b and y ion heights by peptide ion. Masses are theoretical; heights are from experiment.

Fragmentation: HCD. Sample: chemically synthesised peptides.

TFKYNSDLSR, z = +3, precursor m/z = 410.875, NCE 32
175.119 <30> (y1+)
188.121 <2> (y3++)
249.123 <5> (b2+)
262.151 <57> (y2+)
375.235 <100> (y3+)
377.218 <2> (b3+)
490.262 <45> (y4+)
491.751 <28> (y8++)
540.282 <9> (b4+)
565.285 <5> (y9++)
577.294 <34> (y5+)
654.325 <3> (b5+)
691.337 <43> (y6+)
741.357 <1> (b6+)
854.400 <88> (y7+)
856.384 <9> (b7+)
982.495 <2> (y8+)

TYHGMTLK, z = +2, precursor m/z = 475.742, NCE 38
147.113 <100> (y1+)
260.197 <31> (y2+)
265.118 <4> (b2+)
343.686 <62> (y6++)
361.245 <23> (y3+)
402.177 <37> (b3+)
425.218 <4> (y7++)
459.199 <21> (b4+)
492.285 <16> (y4+)
549.307 <70> (y5+)
590.239 <18> (b5+)
686.365 <55> (y6+)
691.287 <8> (b6+)
849.429 <4> (y7+)

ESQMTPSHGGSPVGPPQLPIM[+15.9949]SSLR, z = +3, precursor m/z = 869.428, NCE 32
175.119 <8> (y1+)
288.203 <2> (y2+)
345.140 <10> (b3+)
375.235 <2> (y3+)
410.223 <17> (y7++)
462.267 <8> (y4+)
466.765 <5> (y8++)
476.181 <3> (b4+)
550.227 <1> (b11++)
577.229 <3> (b5+)
579.321 <15> (y10++)
609.302 <9> (y5+)
627.847 <68> (y11++)
656.358 <8> (y12++)
676.799 <2> (b14++)
722.387 <5> (y6+)
725.325 <3> (b15++)
754.419 <4> (y14++)
773.851 <1> (b16++)
819.439 <100> (y7+)
826.445 <2> (y16++)
837.881 <2> (b17++)
894.423 <3> (b18++)
898.372 <5> (b8+)
923.486 <2> (y18++)
932.523 <19> (y8+)
955.394 <2> (b9+)
1012.415 <4> (b10+)
1015.528 <10> (y20++)
1060.582 <9> (y9+)
1066.052 <4> (y21++)
1099.447 <20> (b11+)
1131.572 <3> (y22++)
1157.635 <47> (y10+)
1254.688 <7> (y11+)
1295.568 <21> (b13+)
1311.709 <10> (y12+)
1352.590 <27> (b14+)
1507.830 <1> (y14+)

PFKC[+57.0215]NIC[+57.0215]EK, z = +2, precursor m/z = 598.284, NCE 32
147.113 <100> (y1+)
245.128 <44> (b2+)
373.223 <12> (b3+)
436.186 <54> (y3+)
476.223 <18> (y7++)
549.270 <14> (y4+)
549.757 <13> (y8++)
647.297 <14> (b5+)
663.313 <23> (y5+)
823.344 <44> (y6+)
951.439 <37> (y7+)

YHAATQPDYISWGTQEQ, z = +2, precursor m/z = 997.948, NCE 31
147.076 <34> (y1+)
276.119 <21> (y2+)
301.130 <56> (b2+)
372.167 <40> (b3+)
404.178 <15> (y3+)
443.204 <28> (b4+)
505.225 <11> (y4+)
524.230 <7> (b9++)
544.251 <28> (b5+)
562.247 <9> (y5+)
672.310 <100> (b6+)
717.328 <3> (b12++)
748.326 <19> (y6+)
835.358 <9> (y7+)
860.392 <3> (b15++)
884.390 <21> (b8+)
948.442 <3> (y8+)
1047.453 <35> (b9+)
1160.537 <43> (b10+)
1247.569 <23> (b11+)
1323.585 <4> (y11+)
1433.648 <15> (b12+)
1490.670 <7> (b13+)
1591.718 <3> (b14+)

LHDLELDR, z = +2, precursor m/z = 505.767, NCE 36
175.119 <38> (y1+)
251.150 <45> (b2+)
290.146 <3> (y2+)
366.177 <13> (b3+)
403.230 <14> (y3+)
449.225 <47> (y7++)
479.261 <1> (b4+)
532.273 <13> (y4+)
608.304 <2> (b5+)
645.357 <54> (y5+)
721.388 <1> (b6+)
760.384 <100> (y6+)
897.442 <5> (y7+)

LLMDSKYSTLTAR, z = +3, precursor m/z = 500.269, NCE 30
175.119 <9> (y1+)
227.175 <28> (b2+)
246.156 <2> (y2+)
347.204 <15> (y3+)
460.288 <13> (y4+)
470.267 <14> (y8++)
513.783 <41> (y9++)
561.336 <13> (y5+)
571.296 <32> (y10++)
636.816 <100> (y11++)
648.367 <52> (y6+)
693.358 <41> (y12++)
811.431 <84> (y7+)
939.526 <7> (y8+)
1026.558 <7> (y9+)
1141.585 <6> (y10+)

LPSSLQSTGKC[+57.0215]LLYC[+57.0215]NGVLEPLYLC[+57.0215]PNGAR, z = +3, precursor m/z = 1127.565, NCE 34
175.119 <11> (y1+)
211.144 <16> (b2+)
298.176 <7> (b3+)
303.178 <5> (y3+)
385.208 <10> (b4+)
498.292 <6> (b5+)
514.273 <23> (y5+)
580.798 <8> (y10++)
626.351 <11> (b6+)
674.304 <24> (y6+)
787.388 <23> (y7+)
950.451 <16> (y8+)
999.547 <4> (b10+)
1063.535 <8> (y9+)
1159.578 <4> (b11+)
1159.580 <4> (b21++)
1160.588 <100> (y10+)
1272.662 <9> (b12+)
1289.631 <26> (y11+)
1385.746 <8> (b13+)
1402.715 <33> (y12+)
1558.805 <7> (y14+)
1672.848 <5> (y15+)

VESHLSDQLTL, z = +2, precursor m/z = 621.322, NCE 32
132.102 <17> (y1+)
229.118 <8> (b2+)
233.150 <74> (y2+)
316.150 <2> (b3+)
346.234 <2> (y3+)
384.680 <3> (b7++)
448.709 <17> (b8++)
453.209 <15> (b4+)
505.251 <3> (b9++)
555.775 <18> (b10++)
566.293 <24> (b5+)
589.319 <2> (y5+)
653.325 <9> (b6+)
768.352 <27> (b7+)
896.411 <100> (b8+)
1009.495 <42> (b9+)
1013.526 <1> (y9+)
1110.543 <3> (b10+)

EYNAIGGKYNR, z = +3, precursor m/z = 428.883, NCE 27
175.119 <2> (y1+)
226.616 <1> (y3++)
289.162 <3> (y2+)
290.664 <4> (y4++)
293.113 <1> (b2+)
319.174 <9> (y5++)
347.685 <100> (y6++)
404.227 <39> (y7++)
407.156 <1> (b3+)
417.211 <3> (b8++)
439.746 <31> (y8++)
452.225 <18> (y3+)
478.193 <1> (b4+)
496.767 <34> (y9++)
578.299 <4> (y10++)
580.320 <2> (y4+)
637.342 <4> (y5+)
694.363 <26> (y6+)
807.447 <4> (y7+)
878.484 <1> (y8+)

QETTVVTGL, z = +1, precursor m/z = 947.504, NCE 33
132.102 <2> (y1+)
189.123 <5> (y2+)
258.108 <100> (b2+)
290.171 <24> (y3+)
359.156 <57> (b3+)
389.239 <9> (y4+)
460.204 <51> (b4+)
559.272 <42> (b5+)
658.341 <10> (b6+)
816.410 <2> (b8+)

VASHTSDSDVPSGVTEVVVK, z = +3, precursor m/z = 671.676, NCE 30
147.113 <13> (y1+)
171.113 <9> (b2+)
173.128 <6> (y3++)
246.181 <7> (y2+)
258.145 <4> (b3+)
345.250 <3> (y3+)
395.204 <3> (b4+)
444.318 <5> (y4+)
450.688 <12> (b9++)
496.251 <6> (b5+)
507.795 <100> (y10++)
557.329 <3> (y11++)
583.283 <5> (b6+)
674.408 <18> (y6+)
698.310 <5> (b7+)
773.477 <5> (y7+)
785.342 <5> (b8+)
785.355 <5> (b16++)
830.498 <18> (y8+)
900.369 <78> (b9+)
917.530 <29> (y9+)
999.438 <46> (b10+)
1014.583 <38> (y10+)

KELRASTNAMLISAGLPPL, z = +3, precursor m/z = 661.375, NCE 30
132.102 <1> (y1+)
229.155 <28> (y2+)
326.207 <100> (y3+)
486.267 <1> (b9++)
551.787 <6> (b10++)
608.329 <17> (b11++)
664.871 <10> (b12++)
708.387 <4> (b13++)
743.906 <2> (b14++)
772.417 <25> (b15++)
806.448 <1> (y16++)
828.959 <12> (b16++)
900.490 <1> (b8+)
971.527 <1> (b9+)
1102.567 <2> (b10+)
1215.651 <2> (b11+)
1328.735 <1> (b12+)
1543.826 <1> (b15+)

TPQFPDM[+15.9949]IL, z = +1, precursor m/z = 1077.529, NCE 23
327.166 <2> (b3+)
474.235 <24> (b4+)
604.301 <100> (y5+)
686.314 <10> (b6+)
751.370 <35> (y6+)
833.350 <12> (b7+)
879.428 <27> (y7+)
946.434 <57> (b8+)
976.481 <9> (y8+)